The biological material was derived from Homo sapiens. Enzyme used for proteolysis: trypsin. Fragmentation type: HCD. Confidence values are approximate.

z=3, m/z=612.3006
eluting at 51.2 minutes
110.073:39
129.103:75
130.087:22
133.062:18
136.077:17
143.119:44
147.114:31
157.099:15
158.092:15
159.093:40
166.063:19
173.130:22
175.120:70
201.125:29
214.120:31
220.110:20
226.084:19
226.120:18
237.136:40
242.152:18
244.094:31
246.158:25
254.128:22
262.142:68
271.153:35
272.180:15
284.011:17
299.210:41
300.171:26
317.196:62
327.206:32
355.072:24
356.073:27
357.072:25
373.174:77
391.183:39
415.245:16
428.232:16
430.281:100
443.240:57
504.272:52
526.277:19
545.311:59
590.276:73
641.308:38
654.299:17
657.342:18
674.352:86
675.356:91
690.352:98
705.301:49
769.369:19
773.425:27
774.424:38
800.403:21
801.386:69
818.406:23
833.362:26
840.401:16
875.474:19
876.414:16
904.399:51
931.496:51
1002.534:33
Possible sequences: {"NRTAM[+15.9949]DQALQWLEDK": 0.99}
Modifications: oxidation on M5 | Mass error: +6.5 ppm | Precursor neutral mass: 1833.880 Da | Order not fixed by the main ion series: N1-R2, T3-A4
Fragment matches: y1-H2O 129.103, y1-NH3 130.087, y1 147.114, W immonium 159.093, LQ internal 242.152, DQ internal 244.094, b2-NH3 254.128, y2 262.142, b2 271.153, WL-CO internal 272.180, WL internal 300.171, y3-H2O 373.174, y3 391.183, a4 415.245, LQW internal 428.232, b4 443.240, y4 504.272, b5-CH4SO 526.277, b5 590.276, b6-CH4SO 641.308, y5 690.352, b6 705.301, b7-CH4SO 769.369, y6-H2O 800.403, y6-NH3 801.386, y6 818.406, b7 833.362, b8-CH4SO 840.401, b8 904.399, y7 931.496, y8 1002.534